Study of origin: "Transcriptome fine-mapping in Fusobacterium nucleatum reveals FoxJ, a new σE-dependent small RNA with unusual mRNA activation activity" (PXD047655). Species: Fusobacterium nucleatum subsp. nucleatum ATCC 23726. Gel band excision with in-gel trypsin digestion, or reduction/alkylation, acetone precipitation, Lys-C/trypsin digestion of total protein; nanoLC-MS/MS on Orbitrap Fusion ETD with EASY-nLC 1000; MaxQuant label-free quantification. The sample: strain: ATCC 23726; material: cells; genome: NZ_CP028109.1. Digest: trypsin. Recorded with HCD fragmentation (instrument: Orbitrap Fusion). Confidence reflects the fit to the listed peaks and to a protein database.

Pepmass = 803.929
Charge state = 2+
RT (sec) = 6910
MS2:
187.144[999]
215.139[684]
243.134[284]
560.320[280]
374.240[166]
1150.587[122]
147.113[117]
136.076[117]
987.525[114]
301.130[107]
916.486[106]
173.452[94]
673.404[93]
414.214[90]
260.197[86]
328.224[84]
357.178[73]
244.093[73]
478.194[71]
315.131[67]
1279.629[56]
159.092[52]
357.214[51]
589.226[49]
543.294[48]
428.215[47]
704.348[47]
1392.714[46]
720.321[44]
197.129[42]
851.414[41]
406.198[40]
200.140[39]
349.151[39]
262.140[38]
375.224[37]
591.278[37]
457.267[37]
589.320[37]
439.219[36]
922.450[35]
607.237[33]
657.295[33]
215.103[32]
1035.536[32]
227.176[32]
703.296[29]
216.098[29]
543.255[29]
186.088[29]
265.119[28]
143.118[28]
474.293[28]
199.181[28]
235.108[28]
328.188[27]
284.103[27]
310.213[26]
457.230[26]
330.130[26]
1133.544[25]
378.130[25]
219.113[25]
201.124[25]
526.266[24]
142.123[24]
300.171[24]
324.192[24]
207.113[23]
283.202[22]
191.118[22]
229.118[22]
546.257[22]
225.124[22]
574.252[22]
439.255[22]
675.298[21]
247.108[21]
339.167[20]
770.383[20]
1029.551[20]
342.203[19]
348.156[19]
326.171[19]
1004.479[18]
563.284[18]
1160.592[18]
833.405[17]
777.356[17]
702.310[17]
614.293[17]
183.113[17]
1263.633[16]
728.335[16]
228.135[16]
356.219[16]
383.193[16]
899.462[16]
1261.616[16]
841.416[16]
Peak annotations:
y1	147.113
y2	260.197
y3	374.240
y4	560.320
y5	673.404
y7	916.486
y8	987.525
y9	1150.587
y10	1279.629
y11	1392.714
b2	215.139
b3	328.224
b4	457.267
y3-NH3	357.214
y4-NH3	543.294
y7-NH3	899.462
y10-H2O	1261.616
b2-H2O	197.129
b3-H2O	310.213
b4-H2O	439.255
a2	187.144
internal AN	186.088
internal IL-CO	199.181
internal NI-CO	200.140
internal YA-CO	207.113
internal NE-CO	216.098
internal LE-H2O	225.124
internal IL	227.176
internal NI	228.135
internal YA	235.108
internal LE	243.134
internal NE	244.093
internal IW	300.171
internal WN	301.130
internal ANE	315.131
internal NEI-H2O	339.167
internal YAN	349.151
internal ILE	356.219
internal NEI	357.178
internal LEY	406.198
internal IWN	414.214
internal ANEI	428.215
internal EYAN	478.194
internal NEIW	543.255
Imm-Y	136.076
Imm-W	159.092
Proposed sequence: TILEYANEIWNIK
How sure: very high, 99%
Close rivals: none in contention
Chemical formula: C75H115N17O22
Bonds covered: 10 of 12
Organism: Fusobacterium nucleatum
Precursor neutral mass: 1605.843 Da